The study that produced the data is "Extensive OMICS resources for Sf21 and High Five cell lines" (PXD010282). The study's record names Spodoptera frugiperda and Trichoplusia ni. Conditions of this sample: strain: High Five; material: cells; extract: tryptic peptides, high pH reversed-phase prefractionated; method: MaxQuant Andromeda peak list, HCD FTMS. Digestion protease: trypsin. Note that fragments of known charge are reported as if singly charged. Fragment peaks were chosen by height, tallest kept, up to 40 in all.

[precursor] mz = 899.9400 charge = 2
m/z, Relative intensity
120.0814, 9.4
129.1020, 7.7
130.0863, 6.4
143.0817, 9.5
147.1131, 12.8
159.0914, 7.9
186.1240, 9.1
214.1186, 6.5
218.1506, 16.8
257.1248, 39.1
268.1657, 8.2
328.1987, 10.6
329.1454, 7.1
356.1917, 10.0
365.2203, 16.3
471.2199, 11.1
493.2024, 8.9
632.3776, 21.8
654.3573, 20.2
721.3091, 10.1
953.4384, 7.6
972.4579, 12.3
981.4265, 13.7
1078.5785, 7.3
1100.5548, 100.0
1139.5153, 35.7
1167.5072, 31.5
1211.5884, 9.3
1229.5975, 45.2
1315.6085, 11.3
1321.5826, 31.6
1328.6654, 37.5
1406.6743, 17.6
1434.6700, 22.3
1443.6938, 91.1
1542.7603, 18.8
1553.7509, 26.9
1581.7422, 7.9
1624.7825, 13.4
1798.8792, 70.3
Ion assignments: {"147.1131": "y1", "218.1506": "y2", "365.2203": "y3", "632.3776": "y6", "1078.5785": "y9", "1229.5975": "y10", "1328.6654": "y11", "1443.6938": "y12", "1542.7603": "y13", "143.0817": "b2", "257.1248": "b3", "356.1917": "b4", "471.2199": "b5", "721.3091": "b7", "981.4265": "b9", "1167.5072": "b10", "1321.5826": "b12", "1434.6700": "b13", "1581.7422": "b14", "129.1020": "y1-H2O", "130.0863": "y1-NH3", "1211.5884": "y10-H2O", "328.1987": "a4", "953.4384": "a9", "1139.5153": "a10", "1406.6743": "a13", "1553.7509": "a14", "1798.8792": "p", "186.1240": "int(NV-CO)", "214.1186": "int(NV)", "268.1657": "int(PGL)", "329.1454": "int(NVD)", "120.0814": "immonium F", "159.0914": "immonium W"}
Possible peptides:
1. AANVDVEPYWPGLFAK and a sodium ion in place of a proton (+21.982 Da), position not fixed by the fragments | probable, 90%
Measured neutral mass: 1797.865 Da